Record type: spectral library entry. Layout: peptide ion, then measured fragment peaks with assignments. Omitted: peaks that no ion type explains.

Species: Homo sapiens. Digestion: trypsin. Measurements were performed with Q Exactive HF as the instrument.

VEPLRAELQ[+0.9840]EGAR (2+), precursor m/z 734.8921
158.094|47 = y1-NH3
175.118|264 = y1
201.123|170 = a2
229.119|60 = b2
303.178|270 = y3
432.220|284 = y4
612.326|270 = b11++
620.836|999 = y11++
674.344|178 = y6
726.387|138 = precursor-NH3++
795.432|157 = b7
874.424|155 = y8
1013.498|70 = y9-NH3
1037.554|258 = b9
1166.606|220 = b10
1223.643|187 = b11
1266.670|43 = a12
1294.658|122 = b12
Reliability: secure